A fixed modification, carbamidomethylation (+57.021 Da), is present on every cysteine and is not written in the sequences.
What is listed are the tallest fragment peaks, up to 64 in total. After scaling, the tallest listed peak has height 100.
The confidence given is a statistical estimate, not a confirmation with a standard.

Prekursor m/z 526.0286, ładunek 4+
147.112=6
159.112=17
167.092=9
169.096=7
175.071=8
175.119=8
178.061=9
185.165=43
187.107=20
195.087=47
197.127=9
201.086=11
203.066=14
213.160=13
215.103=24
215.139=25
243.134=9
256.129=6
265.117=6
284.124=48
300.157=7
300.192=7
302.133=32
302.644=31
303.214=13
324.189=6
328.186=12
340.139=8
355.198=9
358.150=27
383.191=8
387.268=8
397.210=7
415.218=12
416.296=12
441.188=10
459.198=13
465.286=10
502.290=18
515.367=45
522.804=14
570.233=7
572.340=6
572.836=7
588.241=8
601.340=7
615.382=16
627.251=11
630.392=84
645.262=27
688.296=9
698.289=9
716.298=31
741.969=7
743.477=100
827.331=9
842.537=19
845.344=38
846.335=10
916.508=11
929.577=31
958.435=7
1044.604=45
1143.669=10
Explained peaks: [(147.112, "y1"), (159.112, "int SV-CO"), (167.092, "a2"), (169.096, "int SV-H2O"), (175.071, "int DS-CO"), (185.165, "int LV-CO"), (187.107, "int SV"), (195.087, "b2"), (201.086, "int AE"), (203.066, "int DS"), (213.160, "int LV"), (215.103, "int VD"), (215.139, "int EL-CO"), (243.134, "int EL"), (265.117, "int YT"), (284.124, "int VDS-H2O"), (300.192, "int SVL"), (302.133, "int VDS"), (303.214, "y2"), (328.186, "int LVD"), (340.139, "b3-H2O"), (358.150, "b3"), (415.218, "int LVDS"), (416.296, "y3"), (441.188, "b4-H2O"), (459.198, "b4"), (515.367, "y4"), (522.804, "y9++"), (570.233, "b5-H2O"), (572.340, "y10++"), (572.836, "y10++ M+1"), (588.241, "b5"), (627.251, "b6-H2O"), (630.392, "y5"), (645.262, "b6"), (698.289, "b7-H2O"), (716.298, "b7"), (743.477, "y6"), (827.331, "b8-H2O"), (842.537, "y7"), (845.344, "b8"), (929.577, "y8"), (1044.604, "y9"), (1143.669, "y10")]
What it could be: {"GHYTEGAELVDSVLDVIRK": 0.90, "GHYTEGAELVDSVLDIVRK": 0.10}
Another sequence also explains some of the peaks.
Modified residues: none
Precursor error: +0.1 ppm
Backbone bonds with an ion: 17 of 18
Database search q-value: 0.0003
Organism: Echinococcus multilocularis
Neutral mass: 2100.085 Da

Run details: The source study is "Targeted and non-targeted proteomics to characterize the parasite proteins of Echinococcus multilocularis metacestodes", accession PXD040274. The sample material stems from Echinococcus multilocularis. Recorded for this sample: material: metacestode vesicle tissue; method: nanoLC C18, Q Exactive, data-dependent label-free. The protease used was trypsin. How were the ions fragmented? By HCD.